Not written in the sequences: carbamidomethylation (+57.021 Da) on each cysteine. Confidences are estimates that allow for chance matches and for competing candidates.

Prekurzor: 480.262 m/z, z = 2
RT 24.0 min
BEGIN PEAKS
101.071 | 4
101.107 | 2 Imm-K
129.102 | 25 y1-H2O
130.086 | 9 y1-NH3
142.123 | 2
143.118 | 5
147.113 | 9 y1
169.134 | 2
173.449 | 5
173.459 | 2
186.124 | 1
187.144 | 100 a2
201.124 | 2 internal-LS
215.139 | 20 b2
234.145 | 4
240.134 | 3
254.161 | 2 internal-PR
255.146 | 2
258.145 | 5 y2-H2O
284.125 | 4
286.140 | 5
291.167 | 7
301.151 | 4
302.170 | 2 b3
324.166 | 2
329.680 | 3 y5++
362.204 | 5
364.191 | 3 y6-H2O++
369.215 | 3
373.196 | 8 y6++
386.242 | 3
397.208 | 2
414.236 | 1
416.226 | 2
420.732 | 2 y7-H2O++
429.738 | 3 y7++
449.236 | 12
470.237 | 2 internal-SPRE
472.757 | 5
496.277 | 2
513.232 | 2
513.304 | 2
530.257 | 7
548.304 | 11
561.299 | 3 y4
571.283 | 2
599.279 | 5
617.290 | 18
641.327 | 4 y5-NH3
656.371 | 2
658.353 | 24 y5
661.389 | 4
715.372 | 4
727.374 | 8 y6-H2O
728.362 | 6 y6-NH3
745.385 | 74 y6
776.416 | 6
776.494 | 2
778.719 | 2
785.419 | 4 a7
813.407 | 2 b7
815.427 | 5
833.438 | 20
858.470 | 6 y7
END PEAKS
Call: TLSPREEK - very strong, 99%
Modified residues: none | Monoisotopic mass: 958.5084 Da | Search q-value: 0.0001 | From protein: RNA polymerase sigma factor SigA (rpoD, D5RBS4) | Position in protein: 355-362 | Neutral mass: 958.509 Da

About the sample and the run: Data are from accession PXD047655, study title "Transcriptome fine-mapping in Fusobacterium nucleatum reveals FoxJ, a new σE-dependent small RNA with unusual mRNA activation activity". Taxonomy: Fusobacterium nucleatum subsp. nucleatum ATCC 23726. Sample conditions: strain: ATCC 23726; material: cells; genome: NZ_CP028109.1. Enzyme: trypsin. Instrument: Orbitrap Fusion; fragmentation: HCD.